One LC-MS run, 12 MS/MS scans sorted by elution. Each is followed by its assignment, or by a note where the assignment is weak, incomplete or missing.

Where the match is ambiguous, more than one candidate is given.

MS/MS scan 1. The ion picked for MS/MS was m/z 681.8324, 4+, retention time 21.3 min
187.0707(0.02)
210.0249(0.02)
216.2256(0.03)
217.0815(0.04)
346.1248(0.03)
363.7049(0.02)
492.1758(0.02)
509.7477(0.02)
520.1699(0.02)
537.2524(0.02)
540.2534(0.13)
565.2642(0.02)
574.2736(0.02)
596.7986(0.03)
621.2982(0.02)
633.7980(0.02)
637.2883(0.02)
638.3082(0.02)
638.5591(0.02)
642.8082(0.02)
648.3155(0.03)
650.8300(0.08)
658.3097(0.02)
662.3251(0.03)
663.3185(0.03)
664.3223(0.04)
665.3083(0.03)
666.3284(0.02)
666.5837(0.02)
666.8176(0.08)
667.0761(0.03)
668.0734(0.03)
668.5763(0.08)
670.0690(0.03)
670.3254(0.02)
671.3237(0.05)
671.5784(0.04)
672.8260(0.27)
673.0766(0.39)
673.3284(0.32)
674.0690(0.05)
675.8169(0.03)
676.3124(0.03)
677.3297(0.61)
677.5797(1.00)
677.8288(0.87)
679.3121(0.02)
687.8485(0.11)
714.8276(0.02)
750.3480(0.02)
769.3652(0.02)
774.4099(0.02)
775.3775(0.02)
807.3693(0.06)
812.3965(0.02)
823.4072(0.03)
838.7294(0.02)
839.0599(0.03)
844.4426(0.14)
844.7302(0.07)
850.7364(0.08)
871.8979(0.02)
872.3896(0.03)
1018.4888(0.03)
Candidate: SASRPARPGPAPGGDRDGGR(me)GGYGGGGDR (confidence 15%); else SASRPARPGPAPGGDRDGGRGGYGGGGD(me)R (confidence 15%)
Annotated peaks (best match): 677.58 p-NH3 4+, 677.83 p-NH3 4+ 13C, 677.33 p-H2O 4+, 540.25 y12 2+, 687.85 b15 2+, 850.74 b28 3+, 666.82 y14-H2O 2+, 676.31 y14 2+ 13C, 675.82 y14 2+, 823.41 b17 2+, 812.40 b27 3+, 363.70 b7 2+

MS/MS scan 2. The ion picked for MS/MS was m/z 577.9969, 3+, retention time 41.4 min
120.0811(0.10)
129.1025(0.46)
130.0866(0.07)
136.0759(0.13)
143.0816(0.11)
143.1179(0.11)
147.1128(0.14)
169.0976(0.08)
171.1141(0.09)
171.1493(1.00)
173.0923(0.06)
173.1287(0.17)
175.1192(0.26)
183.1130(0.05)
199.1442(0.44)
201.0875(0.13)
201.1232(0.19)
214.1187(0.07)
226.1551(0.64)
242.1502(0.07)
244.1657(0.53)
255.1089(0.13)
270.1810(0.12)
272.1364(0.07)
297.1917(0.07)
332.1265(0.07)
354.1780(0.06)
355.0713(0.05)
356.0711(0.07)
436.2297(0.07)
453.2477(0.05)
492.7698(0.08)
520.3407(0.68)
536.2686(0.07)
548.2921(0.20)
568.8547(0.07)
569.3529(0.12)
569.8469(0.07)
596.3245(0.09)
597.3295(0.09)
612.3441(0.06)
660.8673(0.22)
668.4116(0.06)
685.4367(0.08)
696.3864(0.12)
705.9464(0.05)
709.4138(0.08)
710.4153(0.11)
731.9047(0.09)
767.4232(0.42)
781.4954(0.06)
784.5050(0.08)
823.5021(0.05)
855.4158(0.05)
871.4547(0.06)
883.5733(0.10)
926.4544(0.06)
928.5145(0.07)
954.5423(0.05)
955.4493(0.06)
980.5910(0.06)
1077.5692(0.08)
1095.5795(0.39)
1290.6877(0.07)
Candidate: VVAAAPKPQGNIN(deam)NLPK (confidence 25%); else VVAAAPKPQGNINN(deam)LPK (confidence 25%); else VVAAAPKPQ(deam)GNINNLPK (confidence 25%); else VVAAAPKPQGN(deam)INNLPK (confidence 20%)
Annotated peaks (best match): 171.15 a2, 226.16 y2-H2O, 244.17 y2, 129.10 y1-H2O, 199.14 b2, 767.42 y15 2+, 1095.58 y10, 660.87 y12 2+, 548.29 y10 2+, 147.11 y1, 270.18 b3, 696.39 y13 2+, 731.90 y14 2+, 130.09 y1-NH3, 297.19 int. APK, 242.15 int. VAA, 214.12 int. AAA, 612.34 y11 2+

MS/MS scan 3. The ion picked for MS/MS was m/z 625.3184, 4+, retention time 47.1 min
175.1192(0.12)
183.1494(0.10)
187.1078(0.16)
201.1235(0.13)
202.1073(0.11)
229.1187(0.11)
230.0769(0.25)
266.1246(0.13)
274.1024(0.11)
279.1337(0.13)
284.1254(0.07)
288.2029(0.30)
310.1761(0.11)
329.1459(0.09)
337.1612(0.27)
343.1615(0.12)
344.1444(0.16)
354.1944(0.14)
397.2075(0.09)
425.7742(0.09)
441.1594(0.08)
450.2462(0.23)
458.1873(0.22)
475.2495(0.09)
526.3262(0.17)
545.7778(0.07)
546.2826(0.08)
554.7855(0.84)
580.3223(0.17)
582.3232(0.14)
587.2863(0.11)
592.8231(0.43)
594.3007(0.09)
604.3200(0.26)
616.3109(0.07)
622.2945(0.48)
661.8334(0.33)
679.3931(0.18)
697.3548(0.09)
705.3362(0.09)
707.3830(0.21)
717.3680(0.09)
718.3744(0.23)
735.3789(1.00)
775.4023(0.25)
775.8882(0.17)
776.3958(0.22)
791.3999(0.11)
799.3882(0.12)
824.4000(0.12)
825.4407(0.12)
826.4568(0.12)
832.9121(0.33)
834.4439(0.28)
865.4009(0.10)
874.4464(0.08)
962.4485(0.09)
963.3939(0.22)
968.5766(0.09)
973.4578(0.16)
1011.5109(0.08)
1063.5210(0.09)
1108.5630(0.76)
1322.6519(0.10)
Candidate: GAHAIN(deam)GLVNDIDVPADKDSGKYK (confidence 95%)
PTMs: deamidation on N6 | Formula: C108H172N30O38 | Monoisotopic mass: 2497.2449 Da | Error: -0.2 ppm | Intensity explained: 66%
Annotated peaks: 735.38 b8, 554.79 y10 2+, 1108.56 y10, 622.29 b7, 661.83 y12 2+, 832.91 y15 2+, 834.44 b9, 337.16 b4, 604.32 y11 2+, 230.08 int. ND, 450.25 b5, 718.37 y13 2+, 776.40 y14 2+ 13C, 458.19 int. NDID, 707.38 a8, 775.89 y14 2+, 344.14 int. DID, 582.32 y5, 201.12 int. IN(deam)-CO, 266.12 b3, 824.40 y15-NH3 2+, 343.16 int. NDI, 825.44 y7, 310.18 y2, 229.12 int. IN(deam), 1322.65 y12, 697.35 y6, 1063.52 b11, 717.37 b8-H2O, 594.30 a7, 329.15 int. VND, 546.28 y10-H2O 2+ 13C, 1011.51 y9, 545.78 y10-H2O 2+, 284.13 int. PAD

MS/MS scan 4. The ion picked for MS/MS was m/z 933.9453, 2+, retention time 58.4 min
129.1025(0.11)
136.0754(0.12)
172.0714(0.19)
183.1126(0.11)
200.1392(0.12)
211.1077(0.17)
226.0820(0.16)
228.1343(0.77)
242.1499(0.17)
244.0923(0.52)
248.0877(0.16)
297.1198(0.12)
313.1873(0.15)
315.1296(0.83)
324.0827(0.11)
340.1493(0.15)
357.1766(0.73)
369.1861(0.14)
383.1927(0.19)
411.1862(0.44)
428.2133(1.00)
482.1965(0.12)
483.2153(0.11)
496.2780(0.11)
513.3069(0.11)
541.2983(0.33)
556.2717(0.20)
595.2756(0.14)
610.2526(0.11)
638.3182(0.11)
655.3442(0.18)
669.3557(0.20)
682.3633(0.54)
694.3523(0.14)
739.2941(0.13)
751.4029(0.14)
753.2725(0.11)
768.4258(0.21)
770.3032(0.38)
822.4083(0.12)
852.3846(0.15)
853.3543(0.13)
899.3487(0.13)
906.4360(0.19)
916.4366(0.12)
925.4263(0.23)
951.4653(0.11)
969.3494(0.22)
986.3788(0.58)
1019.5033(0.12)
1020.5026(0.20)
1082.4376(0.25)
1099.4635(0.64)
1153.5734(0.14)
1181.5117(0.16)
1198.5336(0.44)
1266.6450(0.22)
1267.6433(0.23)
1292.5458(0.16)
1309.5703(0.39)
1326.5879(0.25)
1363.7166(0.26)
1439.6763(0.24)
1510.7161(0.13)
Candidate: INEALQVLSEHQQEN(deam)N (confidence 95%)
PTMs: deamidation on N15 | Formula: C77H123N23O31 | Monoisotopic mass: 1865.8755 Da | Error: +0.3 ppm | Intensity explained: 69%
Annotated peaks: 428.21 b4, 315.13 int. NEA, 228.13 b2, 357.18 b3, 1099.46 y9, 986.38 y8, 244.09 int. NE, 411.19 b4-NH3, 1198.53 y10, 1309.57 y11-NH3, 770.30 y6, 541.30 b5, 1082.44 y9-NH3, 1326.59 y11, 1439.68 y12, 925.43 p-NH3 2+, 969.35 y8-NH3, 768.43 b7, 669.36 b6, 242.15 int. LQ, 211.11 b2-NH3, 1181.51 y10-NH3, 226.08 int. NE-H2O, 248.09 y2, 313.19 int. ALQ, 340.15 b3-NH3, 751.40 b7-NH3, 1510.72 y13, 899.35 y7, 482.20 int. SEHQ, 297.12 int. NEA-H2O, 200.14 a2, 513.31 a5, 753.27 y6-NH3

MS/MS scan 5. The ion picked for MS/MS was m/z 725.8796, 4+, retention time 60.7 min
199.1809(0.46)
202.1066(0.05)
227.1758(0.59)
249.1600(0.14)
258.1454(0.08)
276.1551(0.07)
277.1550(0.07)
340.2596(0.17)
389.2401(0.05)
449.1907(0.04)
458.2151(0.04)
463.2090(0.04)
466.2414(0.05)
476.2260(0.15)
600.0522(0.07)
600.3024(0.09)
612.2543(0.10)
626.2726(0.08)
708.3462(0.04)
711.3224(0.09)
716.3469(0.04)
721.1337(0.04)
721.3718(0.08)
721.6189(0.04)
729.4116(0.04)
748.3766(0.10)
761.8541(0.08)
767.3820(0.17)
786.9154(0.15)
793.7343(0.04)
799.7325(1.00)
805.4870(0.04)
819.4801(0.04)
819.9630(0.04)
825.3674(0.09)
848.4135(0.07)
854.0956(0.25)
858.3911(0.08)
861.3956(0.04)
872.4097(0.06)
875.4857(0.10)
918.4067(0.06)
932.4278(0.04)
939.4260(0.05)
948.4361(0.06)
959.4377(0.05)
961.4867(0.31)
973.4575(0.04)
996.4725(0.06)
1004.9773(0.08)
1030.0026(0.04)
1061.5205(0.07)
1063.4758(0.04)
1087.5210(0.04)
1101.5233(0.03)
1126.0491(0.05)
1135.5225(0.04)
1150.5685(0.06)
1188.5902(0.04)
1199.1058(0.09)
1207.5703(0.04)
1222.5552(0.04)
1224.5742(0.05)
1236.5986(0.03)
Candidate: LLIYPGPSHPHDDRLPTDSAQSLLEK selected as M+1 (confidence 99%)
PTMs: none | Formula: C129H203N35O41 | Monoisotopic mass: 2898.4876 Da | Intensity explained: 61%
Annotated peaks: 799.73 y22 3+, 227.18 b2, 199.18 a2, 961.49 y17 2+, 767.38 y21 3+, 340.26 b3, 786.92 y14 2+, 476.23 int. PGPSH, 249.16 int. IY-CO, 748.38 y20 3+, 875.49 y8, 1199.11 y22 2+, 258.15 y2-H2O, 721.37 p-NH3 4+, 277.16 int. IY, 276.16 y2, 1150.57 y21 2+, 389.24 y3, 721.62 p-NH3 4+ 13C, 721.13 p-H2O 4+

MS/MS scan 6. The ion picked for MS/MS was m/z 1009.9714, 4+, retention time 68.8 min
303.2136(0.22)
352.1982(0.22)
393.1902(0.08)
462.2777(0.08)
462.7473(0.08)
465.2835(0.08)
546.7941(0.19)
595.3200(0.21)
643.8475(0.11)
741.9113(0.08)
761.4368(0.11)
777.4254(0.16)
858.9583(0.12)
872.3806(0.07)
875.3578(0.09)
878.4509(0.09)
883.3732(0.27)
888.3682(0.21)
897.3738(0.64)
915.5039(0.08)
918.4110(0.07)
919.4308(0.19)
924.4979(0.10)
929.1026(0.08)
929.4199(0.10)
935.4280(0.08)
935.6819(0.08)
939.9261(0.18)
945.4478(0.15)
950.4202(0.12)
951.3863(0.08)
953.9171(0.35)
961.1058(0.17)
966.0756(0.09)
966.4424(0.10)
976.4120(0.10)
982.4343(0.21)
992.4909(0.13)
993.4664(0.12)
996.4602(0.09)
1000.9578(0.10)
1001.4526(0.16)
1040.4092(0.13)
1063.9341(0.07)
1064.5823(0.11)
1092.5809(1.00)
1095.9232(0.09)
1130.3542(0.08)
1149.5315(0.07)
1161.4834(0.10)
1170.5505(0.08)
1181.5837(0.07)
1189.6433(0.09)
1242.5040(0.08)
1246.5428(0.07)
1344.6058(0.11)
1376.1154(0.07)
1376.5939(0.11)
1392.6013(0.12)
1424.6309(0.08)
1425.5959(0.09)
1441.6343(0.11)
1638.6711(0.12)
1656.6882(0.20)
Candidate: TIHITSRDPAPPPVAYLQNSGGIFMDM(diox)TSHDFDM(ox)AR (confidence 20%); else TIHITSRDPAPPPVAYLQNSGGIFM(diox)DMTSHDFDM(ox)AR (confidence 15%)
Annotated peaks (best match): 1092.58 b10, 352.20 b3, 595.32 b11 2+, 982.43 y26 3+, 546.79 b10 2+, 777.43 b15 2+, 1040.41 y18 2+, 858.96 b16 2+, 643.85 b12 2+, 1064.58 a10, 924.50 b8, 976.41 y8-H2O, 1189.64 b11, 1095.92 y19-NH3 2+, 1424.63 y25 2+, 1242.50 y21 2+, 741.91 b14 2+, 465.28 b4, 462.75 b8 2+, 915.50 b17 2+, 393.19 y3, 1376.12 y24 2+

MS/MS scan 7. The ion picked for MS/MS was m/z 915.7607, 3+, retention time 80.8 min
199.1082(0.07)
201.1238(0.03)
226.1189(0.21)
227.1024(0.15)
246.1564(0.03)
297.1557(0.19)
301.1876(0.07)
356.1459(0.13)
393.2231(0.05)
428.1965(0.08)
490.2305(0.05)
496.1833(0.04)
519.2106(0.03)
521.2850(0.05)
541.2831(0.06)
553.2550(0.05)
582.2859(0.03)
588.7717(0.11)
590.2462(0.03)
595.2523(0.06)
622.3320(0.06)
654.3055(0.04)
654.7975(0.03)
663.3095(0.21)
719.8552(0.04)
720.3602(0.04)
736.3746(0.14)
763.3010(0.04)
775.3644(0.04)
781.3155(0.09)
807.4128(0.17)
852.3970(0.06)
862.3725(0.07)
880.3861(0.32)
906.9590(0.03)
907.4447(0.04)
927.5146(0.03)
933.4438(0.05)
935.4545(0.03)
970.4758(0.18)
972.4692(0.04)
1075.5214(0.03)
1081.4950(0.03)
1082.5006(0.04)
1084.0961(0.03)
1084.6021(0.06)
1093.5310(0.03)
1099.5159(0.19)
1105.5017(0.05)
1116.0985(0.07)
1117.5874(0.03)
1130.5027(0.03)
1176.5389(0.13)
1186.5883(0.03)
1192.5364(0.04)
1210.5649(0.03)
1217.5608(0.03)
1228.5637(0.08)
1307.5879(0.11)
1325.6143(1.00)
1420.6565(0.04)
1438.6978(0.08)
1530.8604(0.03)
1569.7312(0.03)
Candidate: TGYC(pam)VGEVPQAMLPEEYANTQFAR (confidence 70%)
Annotated peaks: 1325.61 y11, 880.39 b8, 226.12 int. PQ, 663.31 y11 2+, 297.16 int. PQA, 1099.52 y9, 970.48 y8, 807.41 y7, 227.10 int. PE, 736.37 y6, 1176.54 b11, 356.15 int. PEE, 1307.59 b12, 781.32 b7, 428.20 int. PQAM, 1438.70 y12, 1228.56 y10, 199.11 int. PE-CO, 862.37 b8-H2O, 541.28 int. PQAML, 595.25 b5, 622.33 y5, 852.40 a8, 1105.50 b10, 393.22 y3, 933.44 y16 2+, 521.29 y4, 1420.66 b13, 763.30 b7-H2O, 720.36 y12 2+ 13C, 654.31 y11-H2O 2+, 496.18 b4, 719.86 y12 2+, 1082.50 y9-NH3, 1569.73 y13, 654.80 y11-NH3 2+, 1210.56 y10-H2O, 590.25 int. PEEYA, 246.16 y2, 519.21 int. PEEY, 1081.50 y9-H2O

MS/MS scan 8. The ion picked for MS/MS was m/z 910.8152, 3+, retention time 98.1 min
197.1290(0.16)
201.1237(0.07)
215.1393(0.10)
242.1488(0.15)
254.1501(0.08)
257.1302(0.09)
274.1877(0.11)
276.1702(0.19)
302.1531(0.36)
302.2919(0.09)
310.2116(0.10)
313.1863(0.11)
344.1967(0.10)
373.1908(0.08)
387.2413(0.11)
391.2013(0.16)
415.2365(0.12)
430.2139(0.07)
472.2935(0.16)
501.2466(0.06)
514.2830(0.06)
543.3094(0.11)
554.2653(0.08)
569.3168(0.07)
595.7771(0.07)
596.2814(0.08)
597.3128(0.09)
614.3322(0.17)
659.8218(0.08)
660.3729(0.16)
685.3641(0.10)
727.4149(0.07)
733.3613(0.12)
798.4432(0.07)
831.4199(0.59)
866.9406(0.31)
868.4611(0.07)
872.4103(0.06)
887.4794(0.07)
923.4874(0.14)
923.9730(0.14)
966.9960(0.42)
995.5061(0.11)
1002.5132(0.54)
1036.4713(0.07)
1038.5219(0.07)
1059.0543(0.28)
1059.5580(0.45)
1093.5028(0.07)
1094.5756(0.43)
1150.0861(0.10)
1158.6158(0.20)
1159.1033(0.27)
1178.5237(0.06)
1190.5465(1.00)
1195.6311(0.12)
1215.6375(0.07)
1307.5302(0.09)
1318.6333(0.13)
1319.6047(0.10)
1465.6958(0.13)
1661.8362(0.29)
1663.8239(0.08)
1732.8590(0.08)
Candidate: LGMLQALASLAPVFKPGC(pam)SDLSGEVR (confidence 70%)
Annotated peaks: 1190.55 y11, 831.42 y15 2+, 1002.51 y19 2+, 1059.56 y20 2+ 13C, 1094.58 y21 2+, 967.00 y18 2+, 302.15 b3, 866.94 y16 2+, 1661.84 y15, 1059.05 y20 2+, 1158.62 y22 2+, 276.17 int. FK, 614.33 b6, 472.29 int. PVFK, 197.13 int. PV, 660.37 y6, 242.15 int. LQ, 923.49 y17 2+, 1318.63 y12, 1465.70 y13, 415.24 b4, 733.36 y13 2+, 274.19 y2, 313.19 int. LQA, 387.24 a4, 344.20 int. PVF, 1150.09 y22-NH3 2+, 597.31 b6-NH3, 596.28 y11 2+ 13C, 659.82 y12 2+, 1732.86 y16, 373.19 int. MLQ, 430.21 int. GMLQ, 798.44 b8, 595.78 y11 2+, 1093.50 y10, 201.12 int. SL, 868.46 b9-NH3, 727.41 b7, 1036.47 y9

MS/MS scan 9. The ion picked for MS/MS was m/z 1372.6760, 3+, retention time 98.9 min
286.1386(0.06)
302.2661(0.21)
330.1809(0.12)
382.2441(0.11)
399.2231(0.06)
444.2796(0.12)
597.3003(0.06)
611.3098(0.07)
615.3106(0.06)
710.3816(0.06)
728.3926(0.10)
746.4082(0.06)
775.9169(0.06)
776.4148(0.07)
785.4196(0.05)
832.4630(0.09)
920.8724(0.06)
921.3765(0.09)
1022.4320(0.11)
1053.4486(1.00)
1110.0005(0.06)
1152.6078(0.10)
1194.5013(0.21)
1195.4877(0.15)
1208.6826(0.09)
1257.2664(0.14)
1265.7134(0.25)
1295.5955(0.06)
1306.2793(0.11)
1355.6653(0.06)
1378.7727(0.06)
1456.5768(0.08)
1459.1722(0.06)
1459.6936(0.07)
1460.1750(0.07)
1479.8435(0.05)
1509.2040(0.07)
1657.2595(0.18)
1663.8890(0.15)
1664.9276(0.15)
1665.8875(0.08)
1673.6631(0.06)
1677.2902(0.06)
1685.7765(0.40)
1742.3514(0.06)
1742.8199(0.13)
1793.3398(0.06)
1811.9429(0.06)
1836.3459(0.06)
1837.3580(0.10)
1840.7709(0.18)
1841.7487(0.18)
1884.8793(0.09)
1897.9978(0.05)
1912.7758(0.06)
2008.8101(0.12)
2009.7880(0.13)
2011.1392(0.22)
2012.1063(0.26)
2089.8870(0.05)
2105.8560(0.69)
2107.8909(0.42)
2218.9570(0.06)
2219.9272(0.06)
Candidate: VTFPSTLGPEAVESLQK(me)VLPPAPATDFDGDEEESMLER (confidence 25%); else VTFPSTLGPEAVE(me)SLQKVLPPAPATDFDGDEEESMLER (confidence 10%)
Annotated peaks (best match): 1053.45 y19 2+, 2105.86 y19, 1685.78 y31 2+, 2011.14 b19, 1194.50 y10, 1840.77 y16, 1657.26 y30 2+, 2008.81 y18, 330.18 b3-H2O, 1022.43 y8, 728.39 b7-H2O, 1884.88 y35 2+, 921.38 y16 2+ 13C, 1456.58 y12, 1742.35 y32 2+, 920.87 y16 2+, 399.22 y3-H2O, 1677.29 y31-NH3 2+, 1110.00 y20 2+, 1836.35 y34 2+, 1459.17 y26 2+, 2218.96 y20, 615.31 b6-H2O, 746.41 b7, 286.14 int. PST, 1898.00 b18, 785.42 b8-H2O

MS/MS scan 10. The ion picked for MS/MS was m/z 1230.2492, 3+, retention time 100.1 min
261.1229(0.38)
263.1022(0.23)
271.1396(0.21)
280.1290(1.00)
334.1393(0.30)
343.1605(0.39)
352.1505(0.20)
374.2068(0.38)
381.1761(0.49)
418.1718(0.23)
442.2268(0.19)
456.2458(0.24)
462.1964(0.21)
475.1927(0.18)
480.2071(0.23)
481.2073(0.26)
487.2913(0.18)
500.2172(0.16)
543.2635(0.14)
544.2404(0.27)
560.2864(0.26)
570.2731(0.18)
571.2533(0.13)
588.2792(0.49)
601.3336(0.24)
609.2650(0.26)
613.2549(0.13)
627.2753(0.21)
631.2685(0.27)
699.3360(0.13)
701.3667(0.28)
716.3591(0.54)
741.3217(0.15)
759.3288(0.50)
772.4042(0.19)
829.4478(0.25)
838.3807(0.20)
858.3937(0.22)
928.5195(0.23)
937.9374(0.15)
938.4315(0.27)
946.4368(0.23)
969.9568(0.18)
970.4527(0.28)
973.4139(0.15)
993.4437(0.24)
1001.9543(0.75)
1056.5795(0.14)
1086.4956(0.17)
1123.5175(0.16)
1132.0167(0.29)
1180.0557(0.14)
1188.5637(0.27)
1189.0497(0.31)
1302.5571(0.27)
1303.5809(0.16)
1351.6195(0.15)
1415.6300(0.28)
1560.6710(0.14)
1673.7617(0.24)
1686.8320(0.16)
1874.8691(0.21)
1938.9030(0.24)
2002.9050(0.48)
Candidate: AAQM(ox)GILAMM(diox)VHEELSNQPYIINDLVGASYTFN (confidence 55%); else AAQM(ox)GILAM(diox)MVHEELSNQPYIINDLVGASYTFN (confidence 30%)
Annotated peaks (best match): 280.13 y2, 1001.95 b18 2+, 716.36 int. PYIIND, 759.33 y7, 588.28 b6, 381.18 y3, 2002.91 b18, 343.16 int. IND, 261.12 int. PY, 374.21 int. PYI, 334.14 int. SYT-H2O, 1132.02 b20 2+, 701.37 b7, 631.27 y5, 544.24 y4, 1188.56 b21 2+, 938.43 b17 2+ 13C, 560.29 a6, 1938.90 b18-CH4SO, 456.25 int. IIND, 1673.76 b15, 601.33 int. PYIIN, 993.44 b18-NH3 2+, 418.17 b4, 263.10 y2-NH3, 858.39 y8, 1874.87 b17, 271.14 b3, 352.15 int. SYT, 772.40 b8, 442.23 int. NDLV, 487.29 int. PYII, 475.19 b5, 570.27 b6-H2O, 1086.50 y10, 1686.83 y15, 1123.52 b20-NH3 2+, 741.32 y7-H2O, 937.94 b17 2+, 1180.06 b21-NH3 2+, 1560.67 b14, 613.25 y5-H2O, 571.25 b6-NH3

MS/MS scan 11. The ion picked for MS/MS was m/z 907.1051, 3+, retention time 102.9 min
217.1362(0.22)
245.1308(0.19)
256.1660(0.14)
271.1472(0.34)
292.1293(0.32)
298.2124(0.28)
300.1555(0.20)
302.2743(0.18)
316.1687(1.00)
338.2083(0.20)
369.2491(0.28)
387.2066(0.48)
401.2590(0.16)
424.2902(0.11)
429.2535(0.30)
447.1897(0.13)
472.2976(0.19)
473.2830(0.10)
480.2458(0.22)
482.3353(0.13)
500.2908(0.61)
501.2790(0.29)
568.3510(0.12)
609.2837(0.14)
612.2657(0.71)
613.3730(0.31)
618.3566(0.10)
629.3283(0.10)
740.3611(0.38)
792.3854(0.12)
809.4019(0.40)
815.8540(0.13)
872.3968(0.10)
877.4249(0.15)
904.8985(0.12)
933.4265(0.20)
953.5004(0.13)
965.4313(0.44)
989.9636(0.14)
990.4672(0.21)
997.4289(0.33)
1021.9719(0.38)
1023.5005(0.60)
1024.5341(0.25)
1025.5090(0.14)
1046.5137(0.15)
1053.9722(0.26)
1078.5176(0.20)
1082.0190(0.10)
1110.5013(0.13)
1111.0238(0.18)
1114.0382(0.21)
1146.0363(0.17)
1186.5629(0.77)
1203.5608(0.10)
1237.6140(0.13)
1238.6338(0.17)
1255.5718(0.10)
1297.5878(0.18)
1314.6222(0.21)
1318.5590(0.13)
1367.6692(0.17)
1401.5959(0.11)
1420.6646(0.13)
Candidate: LAMLAIIGELTQM(ox)MM(diox)FHKPSFDF (confidence 20%); else LAMLAIIGELTQM(ox)M(diox)MFHKPSFDF (confidence 15%)
Annotated peaks (best match): 316.17 b3, 612.27 y5, 500.29 b5, 387.21 int. AMLA, 965.43 y16-CH4SO 2+, 1021.97 y17-CH4SO 2+, 740.36 y6, 997.43 y16 2+, 613.37 b6, 429.25 b4, 298.21 int. LAI, 1053.97 y17 2+, 1114.04 y19-CH4SO 2+, 990.47 b17 2+, 300.16 int. IGE, 1078.52 y18-CH4SO 2+, 472.30 a5, 1146.04 y19 2+, 401.26 a4, 877.42 y7, 1110.50 y18 2+, 447.19 int. PSFD, 1318.56 y10, 1401.60 y11-CH4SO

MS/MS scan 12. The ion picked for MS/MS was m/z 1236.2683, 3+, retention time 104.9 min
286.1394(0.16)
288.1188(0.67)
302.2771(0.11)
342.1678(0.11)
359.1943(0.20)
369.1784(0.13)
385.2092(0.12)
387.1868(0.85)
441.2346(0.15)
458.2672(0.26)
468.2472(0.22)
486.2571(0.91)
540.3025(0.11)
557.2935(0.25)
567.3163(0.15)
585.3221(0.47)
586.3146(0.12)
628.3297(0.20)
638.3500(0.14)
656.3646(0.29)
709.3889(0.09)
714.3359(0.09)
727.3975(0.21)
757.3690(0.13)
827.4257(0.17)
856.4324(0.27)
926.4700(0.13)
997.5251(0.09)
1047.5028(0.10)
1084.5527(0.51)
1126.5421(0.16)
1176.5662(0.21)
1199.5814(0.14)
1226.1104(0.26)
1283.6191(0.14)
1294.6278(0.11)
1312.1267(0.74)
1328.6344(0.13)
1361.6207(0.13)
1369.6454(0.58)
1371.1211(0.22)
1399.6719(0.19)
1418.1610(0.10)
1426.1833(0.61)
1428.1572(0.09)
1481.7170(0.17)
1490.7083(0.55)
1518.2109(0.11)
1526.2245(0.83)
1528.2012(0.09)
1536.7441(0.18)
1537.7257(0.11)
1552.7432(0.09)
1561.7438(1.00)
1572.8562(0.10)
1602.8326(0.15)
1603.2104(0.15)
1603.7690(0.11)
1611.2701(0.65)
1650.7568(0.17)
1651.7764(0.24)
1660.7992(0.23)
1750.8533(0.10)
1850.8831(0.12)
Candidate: TGEVVVAAELDGDVTSAELTVNHAEDSAVLEVC(pam)HR (confidence 70%)
Annotated peaks: 1561.74 b31 2+, 486.26 b5, 387.19 b4, 1526.22 y28 2+, 1312.13 b26 2+, 288.12 b3, 1611.27 b32 2+, 1426.18 y26 2+, 1369.65 y25 2+, 1490.71 y27 2+, 1084.55 b11, 585.32 b6, 656.36 b7, 856.43 b9, 1226.11 y22 2+, 1651.78 y31-H2O 2+, 1660.80 y31 2+, 468.25 b5-H2O, 1176.57 y21 2+, 727.40 b8, 359.19 a4, 1399.67 y12, 1536.74 y13, 827.43 y6, 1650.76 y14, 1481.72 y27-H2O 2+, 286.14 int. GEV, 567.32 b6-H2O, 638.35 b7-H2O, 1283.62 y23 2+, 1199.58 y10, 369.18 b4-H2O, 1328.63 y11, 926.47 y7, 385.21 int. GEVV, 1850.88 y16, 714.34 y5, 1552.74 b31-H2O 2+, 709.39 b8-H2O, 997.53 y8

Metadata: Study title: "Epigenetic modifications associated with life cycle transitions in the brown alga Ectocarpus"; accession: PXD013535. Origin (species): Ectocarpus siliculosus. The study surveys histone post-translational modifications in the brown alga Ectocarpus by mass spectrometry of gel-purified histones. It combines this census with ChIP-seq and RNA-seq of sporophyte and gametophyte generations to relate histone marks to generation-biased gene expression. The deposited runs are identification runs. Conditions of this sample: strain: Ec32; material: histones from isolated nuclei; extract: acid-extracted histones, SDS-PAGE gel band, protease digest. Digestion enzyme: trypsin. The spectra come from Q Exactive HF-X, and fragmentation was by HCD.